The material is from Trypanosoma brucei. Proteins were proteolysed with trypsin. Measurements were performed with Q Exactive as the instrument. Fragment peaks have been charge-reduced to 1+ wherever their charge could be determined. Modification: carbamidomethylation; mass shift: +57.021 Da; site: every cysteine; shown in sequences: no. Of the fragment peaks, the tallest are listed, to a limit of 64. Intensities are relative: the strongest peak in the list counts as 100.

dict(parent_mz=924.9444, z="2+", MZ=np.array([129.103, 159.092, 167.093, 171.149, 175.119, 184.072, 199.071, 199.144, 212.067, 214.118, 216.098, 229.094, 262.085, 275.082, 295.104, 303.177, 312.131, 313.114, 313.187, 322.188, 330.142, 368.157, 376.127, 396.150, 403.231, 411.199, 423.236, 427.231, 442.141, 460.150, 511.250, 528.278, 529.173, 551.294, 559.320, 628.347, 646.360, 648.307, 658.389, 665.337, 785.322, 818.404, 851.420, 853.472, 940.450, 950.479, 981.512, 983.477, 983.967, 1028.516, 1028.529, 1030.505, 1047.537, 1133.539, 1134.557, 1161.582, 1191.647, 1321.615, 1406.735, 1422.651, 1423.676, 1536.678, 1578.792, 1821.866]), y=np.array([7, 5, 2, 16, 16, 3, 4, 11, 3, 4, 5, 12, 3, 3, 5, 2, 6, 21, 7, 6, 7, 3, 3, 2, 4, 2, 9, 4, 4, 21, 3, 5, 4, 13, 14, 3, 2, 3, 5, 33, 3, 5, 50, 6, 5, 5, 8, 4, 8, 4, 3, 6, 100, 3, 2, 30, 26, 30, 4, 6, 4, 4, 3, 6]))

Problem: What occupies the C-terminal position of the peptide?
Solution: Arginine (R).

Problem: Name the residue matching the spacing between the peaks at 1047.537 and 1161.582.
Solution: The residue mass of asparagine (N) is 114.043, which matches the gap of 114.045.

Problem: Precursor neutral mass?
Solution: Taking the proton mass 1.00728 off the m/z and then multiplying by 2 gives 1847.874 Da.

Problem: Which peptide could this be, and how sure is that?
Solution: VVNNTCNPVWNQTFR
Confidence: very high
Also possible: none close

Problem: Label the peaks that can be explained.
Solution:
1047.537 y8
851.420 y6
665.337 y5
1321.615 y10
1161.582 y9
171.149 a2
175.119 y1
551.294 y4
229.094 NN internal
199.144 b2
423.236 y3
330.142 NNT internal
313.187 b3
322.188 y2
312.131 NNT-18 internal
1030.505 y8-17
1422.651 y11
528.278 b5
950.479 y7
159.092 W immonium
216.098 NT internal
427.231 b4
214.118 VN internal
648.307 y5-17
785.322 b7-17
376.127 NTC internal
511.250 b5-17
262.085 TC internal
275.082 CN internal

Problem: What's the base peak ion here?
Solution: The ion y8 accounts for m/z 1047.537: the last 8 residues (PVWNQTFR), charge 1+.